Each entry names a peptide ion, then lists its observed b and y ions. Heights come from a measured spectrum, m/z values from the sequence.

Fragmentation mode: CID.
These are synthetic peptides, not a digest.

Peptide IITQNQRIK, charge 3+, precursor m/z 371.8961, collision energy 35
147.113 20 y1
208.653 3 y3^2
227.175 140 b2
260.197 36 y2
328.223 23 b3
329.703 11 y5^2
416.298 5 y3
427.746 8 b7^2
444.257 999 y7^2
456.282 4 b4
484.288 21 b8^2
500.799 360 y8^2
544.357 1 y4
570.325 1 b5
658.399 3 y5
698.383 1 b6
854.484 1 b7

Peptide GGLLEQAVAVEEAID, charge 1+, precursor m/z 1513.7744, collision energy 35
447.209 2 y4
470.261 3 b5
598.320 16 b6
669.357 18 b7
675.320 7 y6
746.357 8 y7
768.425 100 b8
839.462 152 b9
845.425 14 y8
916.462 5 y9
938.531 257 b10
1044.521 12 y10
1067.573 167 b11
1173.563 6 y11
1196.616 177 b12
1267.653 675 b13
1286.647 2 y12
1380.737 999 b14
1399.731 7 y13
1456.753 11 y14

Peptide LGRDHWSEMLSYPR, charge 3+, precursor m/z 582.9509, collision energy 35
171.113 3 b2
175.119 33 y1
218.121 11 y3^2
272.172 84 y2
290.154 55 b5^2
318.179 18 y5^2
327.214 31 b3
383.193 439 b6^2
383.699 439 y6^2
426.709 411 b7^2
435.235 261 y3
442.241 97 b4
448.221 30 y7^2
491.230 778 b8^2
491.737 778 y8^2
522.267 920 y4
556.751 999 b9^2
579.300 58 b5
584.776 1 y9^2
613.293 562 b10^2
635.351 587 y5
653.306 48 y10^2
656.809 321 b11^2
738.340 64 b12^2
765.379 65 b6
766.392 366 y6
788.870 20 y12^2
817.381 42 y13^2
852.411 19 b7
895.434 269 y7
981.454 42 b8
982.466 307 y8
1112.494 26 b9
1168.546 15 y9
1312.610 3 b11
1475.674 1 b12

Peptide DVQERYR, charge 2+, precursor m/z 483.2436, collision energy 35
175.119 36 y1
215.103 13 b2
312.167 9 y4^2
314.656 2 b5^2
338.182 119 y2
343.161 13 b3
376.196 34 y5^2
396.188 12 b6^2
425.730 999 y6^2
472.204 46 b4
494.283 42 y3
623.326 10 y4
628.305 31 b5
751.385 9 y5
791.368 36 b6
850.453 1 y6

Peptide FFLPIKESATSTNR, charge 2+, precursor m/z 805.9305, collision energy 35
289.162 15 y2
295.144 210 b2
368.683 2 y7^2
390.210 32 y3
408.228 51 b3
433.204 9 y8^2
438.255 4 b7^2
477.242 117 y4
497.252 289 y9^2
505.281 52 b4
517.289 12 b9^2
553.794 42 y10^2
567.813 6 b10^2
578.289 142 y5
602.320 954 y11^2
611.329 16 b11^2
618.365 58 b5
649.326 183 y6
658.862 797 y12^2
661.853 16 b12^2
732.396 90 y13^2
736.358 440 y7
746.460 22 b6
865.401 704 y8
875.503 82 b7
962.535 32 b8
993.496 425 y9
1033.572 39 b9
1106.580 88 y10
1134.619 26 b10
1203.633 999 y11
1221.651 15 b11
1316.717 49 y12
1322.699 7 b12
1436.742 24 b13
1463.785 1 y13

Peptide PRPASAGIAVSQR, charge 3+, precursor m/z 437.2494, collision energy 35
152.092 1 y2^2
175.119 13 y1
176.111 1 b3^2
195.608 2 y3^2
245.143 41 y4^2
254.161 8 b2
255.145 1 b5^2
280.661 107 y5^2
290.664 18 b6^2
303.178 78 y2
319.174 65 b7^2
337.203 28 y6^2
351.214 4 b3
365.714 34 y7^2
375.716 602 b8^2
390.210 360 y3
401.233 17 y8^2
411.235 999 b9^2
422.251 17 b4
444.749 1 y9^2
460.769 432 b10^2
480.267 2 y10^2
489.278 453 y4
504.285 170 b11^2
509.283 13 b5
528.793 15 y11^2
560.315 391 y5
568.315 41 b12^2
580.320 29 b6
637.342 149 b7
673.399 9 y6
730.421 9 y7
750.426 108 b8
801.458 1 y8
821.463 46 b9
888.490 1 y9
920.531 1 b10

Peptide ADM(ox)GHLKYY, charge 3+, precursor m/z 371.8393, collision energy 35
182.081 52 y1
187.071 118 b2
237.123 1 y3^2
264.597 56 b5^2
293.665 15 y4^2
321.139 7 b6^2
334.107 15 b3
345.145 216 y2
362.195 51 y5^2
385.187 14 b7^2
390.706 149 y6^2
391.128 149 b4
464.223 968 y7^2
466.718 64 b8^2
473.239 26 y3
521.737 999 y8^2
528.187 12 b5
586.324 45 y4
641.271 3 b6
723.382 5 y5
769.366 4 b7
780.404 9 y6

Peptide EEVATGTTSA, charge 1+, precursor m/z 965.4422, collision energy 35
358.161 40 b3
379.182 20 y4
429.198 33 b4
436.204 73 y5
530.246 218 b5
537.251 999 y6
587.267 110 b6
608.289 784 y7
688.315 351 b7
707.357 310 y8
789.362 985 b8
836.400 14 y9
876.395 807 b9